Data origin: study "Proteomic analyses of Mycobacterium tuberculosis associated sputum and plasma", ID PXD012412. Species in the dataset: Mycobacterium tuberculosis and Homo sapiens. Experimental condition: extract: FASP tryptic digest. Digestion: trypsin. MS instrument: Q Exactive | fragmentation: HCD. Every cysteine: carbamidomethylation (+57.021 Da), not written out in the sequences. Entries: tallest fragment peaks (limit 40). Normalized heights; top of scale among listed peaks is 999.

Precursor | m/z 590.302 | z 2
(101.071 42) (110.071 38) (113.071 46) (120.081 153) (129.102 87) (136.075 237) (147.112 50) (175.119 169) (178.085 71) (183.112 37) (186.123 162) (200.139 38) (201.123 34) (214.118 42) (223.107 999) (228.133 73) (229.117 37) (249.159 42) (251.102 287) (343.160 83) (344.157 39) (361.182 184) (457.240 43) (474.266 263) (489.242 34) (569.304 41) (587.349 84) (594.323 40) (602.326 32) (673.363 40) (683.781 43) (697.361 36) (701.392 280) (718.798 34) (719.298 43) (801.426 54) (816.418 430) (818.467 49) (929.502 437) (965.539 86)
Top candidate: SYLDNILGER
Chance of being right: 99%
Chemical formula: C51H82N14O18 | Calculated mass: 1178.5932 Da | Matched intensity: 74% | Cleavages seen: 7 of 9 | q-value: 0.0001 | Protein: Keratin, type II cytoskeletal 3 (KRT3, P12035) | Order not fixed by the main ion series: S1-Y2, G8-E9
Identified fragments: 223.11 [a2], 929.50 [y8], 816.42 [y7], 251.10 [b2], 701.39 [y6], 474.27 [y4], 136.08 [immonium Y], 361.18 [y3], 175.12 [y1], 587.35 [y5], 343.16 [internal LDN], 228.13 [internal NI], 457.24 [y4-NH3], 344.16 [y3-NH3], 200.14 [internal NI-CO], 229.12 [internal LD], 201.12 [internal LD-CO]